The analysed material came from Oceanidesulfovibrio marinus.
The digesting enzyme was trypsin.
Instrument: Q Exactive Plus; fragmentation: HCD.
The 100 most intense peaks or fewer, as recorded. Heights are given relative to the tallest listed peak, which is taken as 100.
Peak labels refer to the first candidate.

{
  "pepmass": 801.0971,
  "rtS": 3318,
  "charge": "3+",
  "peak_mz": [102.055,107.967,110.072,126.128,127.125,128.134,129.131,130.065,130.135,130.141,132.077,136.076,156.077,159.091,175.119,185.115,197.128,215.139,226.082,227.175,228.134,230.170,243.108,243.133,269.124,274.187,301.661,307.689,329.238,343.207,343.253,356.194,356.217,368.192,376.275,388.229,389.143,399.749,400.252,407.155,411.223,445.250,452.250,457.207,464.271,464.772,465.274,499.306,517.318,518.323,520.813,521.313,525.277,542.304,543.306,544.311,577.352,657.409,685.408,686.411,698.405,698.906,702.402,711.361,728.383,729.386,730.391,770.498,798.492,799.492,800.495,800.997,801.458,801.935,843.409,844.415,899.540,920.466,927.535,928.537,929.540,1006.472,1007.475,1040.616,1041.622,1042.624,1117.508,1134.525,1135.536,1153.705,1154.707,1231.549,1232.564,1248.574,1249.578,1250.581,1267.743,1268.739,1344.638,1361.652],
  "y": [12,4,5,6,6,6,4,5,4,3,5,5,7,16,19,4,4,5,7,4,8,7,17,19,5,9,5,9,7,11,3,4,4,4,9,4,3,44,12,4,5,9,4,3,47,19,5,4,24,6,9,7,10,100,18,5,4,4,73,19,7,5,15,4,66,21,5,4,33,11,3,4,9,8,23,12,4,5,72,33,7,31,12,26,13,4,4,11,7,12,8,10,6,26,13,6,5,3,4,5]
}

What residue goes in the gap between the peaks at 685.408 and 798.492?
The spacing of 113.084 matches leucine or isoleucine (L/I), whose residue mass is 113.084.

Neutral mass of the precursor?
The m/z less the proton mass (1.00728), all multiplied by 3, is 2400.269 Da.

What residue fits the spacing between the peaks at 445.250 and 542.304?
Gap 97.054: proline (P), residue mass 97.053.

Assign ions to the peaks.
175.12 is y1, 274.19 is y2, 388.23 is y3, 445.25 is y4, 542.30 is y5, 728.38 is y6, 843.41 is y7, 1006.47 is y8, 1134.53 is y9, 1248.57 is y10, 1361.65 is y11, 329.24 is b1, 517.32 is b3, 685.41 is b5, 798.49 is b6, 927.54 is b7, 1040.62 is b8, 1153.71 is b9, 1267.74 is b10, 525.28 is y5-NH3, 711.36 is y6-NH3, 1117.51 is y9-NH3, 1231.55 is y10-NH3, 1344.64 is y11-NH3, 499.31 is b3-H2O, 657.41 is a5, 770.50 is a6, 899.54 is a7, 215.14 is internal IE-CO, 227.18 is internal LL, 228.13 is internal LN, 243.11 is internal NQ, 243.13 is internal IE, 269.12 is internal PGN, 356.19 is internal LNQ, 356.22 is internal IEL, 368.19 is internal PGNV, 407.16 is internal QYD, 411.22 is internal PAIE, 102.06 is immonium E, 136.08 is immonium Y, 159.09 is immonium W, 230.17 is cleaved tag, 126.13 is reporter, 127.13 is reporter, 128.13 is reporter, 129.13 is reporter, 130.14 is reporter, 130.14 is reporter, 518.32 is b3 13C, 543.31 is y5 13C, 544.31 is y5 13C2, 686.41 is b5 13C, 729.39 is y6 13C, 730.39 is y6 13C2, 799.49 is b6 13C, 800.50 is b6 13C2, 844.42 is y7 13C, 928.54 is b7 13C, 929.54 is b7 13C2, 1007.48 is y8 13C, 1041.62 is b8 13C, 1042.62 is b8 13C2, 1135.54 is y9 13C, 1154.71 is b9 13C, 1249.58 is y10 13C, 1250.58 is y10 13C2, 1268.74 is b10 13C

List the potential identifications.
(+229.16)-VSTPAIELLNQYDWPGNVR (almost certain, 99%)

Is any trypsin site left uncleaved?
No missed sites.

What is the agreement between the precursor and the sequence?
The m/z calculates to 801.0953, so the error is +2.3 ppm.